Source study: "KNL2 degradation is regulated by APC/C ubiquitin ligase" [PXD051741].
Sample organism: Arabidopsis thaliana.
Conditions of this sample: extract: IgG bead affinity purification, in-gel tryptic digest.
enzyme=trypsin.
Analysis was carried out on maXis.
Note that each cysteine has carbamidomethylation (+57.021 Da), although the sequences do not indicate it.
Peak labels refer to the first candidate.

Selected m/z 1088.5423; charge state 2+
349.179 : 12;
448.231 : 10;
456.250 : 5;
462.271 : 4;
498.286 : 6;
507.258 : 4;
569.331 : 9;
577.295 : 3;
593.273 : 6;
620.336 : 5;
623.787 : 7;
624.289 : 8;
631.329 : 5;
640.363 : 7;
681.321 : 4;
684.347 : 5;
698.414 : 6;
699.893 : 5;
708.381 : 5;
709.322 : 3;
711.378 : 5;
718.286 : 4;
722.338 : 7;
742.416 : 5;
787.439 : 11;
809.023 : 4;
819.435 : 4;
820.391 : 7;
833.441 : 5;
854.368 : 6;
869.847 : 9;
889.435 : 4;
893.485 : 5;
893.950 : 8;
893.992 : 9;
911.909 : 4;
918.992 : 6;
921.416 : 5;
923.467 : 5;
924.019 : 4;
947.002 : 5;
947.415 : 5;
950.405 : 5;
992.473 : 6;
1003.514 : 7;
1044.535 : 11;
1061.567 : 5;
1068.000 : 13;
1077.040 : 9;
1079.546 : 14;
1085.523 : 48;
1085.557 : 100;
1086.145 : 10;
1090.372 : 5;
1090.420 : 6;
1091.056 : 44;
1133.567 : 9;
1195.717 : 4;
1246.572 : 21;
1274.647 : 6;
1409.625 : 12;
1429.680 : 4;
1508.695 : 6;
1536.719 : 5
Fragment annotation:
- y(3), 349.18
- y(4), 462.27
- y(5), 577.30
- y(10), 1044.54
- y(14), 1536.72
- y(17)++, 889.44
- b(5), 498.29
- b(6), 569.33
- b(7), 640.36
- b(8), 787.44
- b(10), 1003.51
- b(14), 1429.68
- prec-H2O++, 1079.55
Peptide call: LLGDVAAFTDEPAEAVDLSSR (prob. 0.99)
Modifications: none | Chemical formula: C94H150N24O35 | Calculated monoisotopic mass: 2175.0695 Da | Precursor mass error: +0.2 ppm | Matched intensity: 16% | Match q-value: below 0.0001 | Observed mass: 2175.070 Da | Order not shown by the fragments: L1-D4, T9-D10, P12-E14, A15-V16, S19-R21